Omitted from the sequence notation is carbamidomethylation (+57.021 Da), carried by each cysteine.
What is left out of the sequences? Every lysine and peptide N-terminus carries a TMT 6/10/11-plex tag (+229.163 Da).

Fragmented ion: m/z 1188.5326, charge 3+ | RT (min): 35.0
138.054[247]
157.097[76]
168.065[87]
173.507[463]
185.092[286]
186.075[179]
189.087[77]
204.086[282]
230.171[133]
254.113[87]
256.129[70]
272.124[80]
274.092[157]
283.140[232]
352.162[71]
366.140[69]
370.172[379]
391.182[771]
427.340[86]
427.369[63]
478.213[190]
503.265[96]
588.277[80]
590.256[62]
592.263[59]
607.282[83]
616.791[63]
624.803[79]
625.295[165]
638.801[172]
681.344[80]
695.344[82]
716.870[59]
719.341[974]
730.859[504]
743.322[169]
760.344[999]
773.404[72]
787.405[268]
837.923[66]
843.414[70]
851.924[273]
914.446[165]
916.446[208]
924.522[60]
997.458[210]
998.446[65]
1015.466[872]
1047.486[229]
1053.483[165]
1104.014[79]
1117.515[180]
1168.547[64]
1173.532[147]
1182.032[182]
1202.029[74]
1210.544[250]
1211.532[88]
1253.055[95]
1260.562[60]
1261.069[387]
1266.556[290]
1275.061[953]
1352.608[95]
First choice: GSETDGRDQTIALEECNQEGEPGTPANSPSST (0.99)
Mods: only the fixed ones; Chemical formula: C139[13C]4H228N41[15N]O62S; Error: -1.3 ppm; Bonds covered: 18 of 31; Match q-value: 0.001; Source protein: Immunoglobulin superfamily member 1 (IGSF1, Q8N6C5); Residues: 1293-1324; Taxon: Homo sapiens; Specificity: one end was not made by the enzyme; Order not fixed by the main ion series: G1-E3, T4-D5, G6-D8, C16-N17, P22-T24, P25-N27, P29-T32
Peak assignments:
391.182  y4
478.213  y5
760.344  y8
1015.466  y11
503.265  b3
719.341  b5
1047.486  b8
588.277  b9++
638.801  b10++
695.344  b11++
730.859  b12++
787.405  b13++
851.924  b14++
916.446  b15++
1053.483  b17++
1117.515  b18++
1182.032  b19++
1210.544  b20++
1275.061  b21++
189.087  y2-H2O
743.322  y8-NH3
997.458  y11-H2O
998.446  y11-NH3
914.446  b7-H2O
843.414  b14-NH3++
1202.029  b20-NH3++
1266.556  b21-NH3++
157.097  int. SP-CO
185.092  int. SP
254.113  int. SPS-H2O
256.129  int. PGT
272.124  int. SPS
283.140  int. PAN
370.172  int. PANS
230.171  cleaved tag

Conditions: Taxon: Homo sapiens. Recorded for this sample: material: pituitary tumour tissue; clinical group: non-functioning pituitary tumour; extract: TiO2 phosphopeptide enrichment; tmt channels: non-invasive/non-recurrent (126), invasive (127, 129), recurrent (130); fraction: bRPLC fraction 9. Digestion of the proteins employed trypsin. Instrument: LTQ Orbitrap (fragmentation by HCD).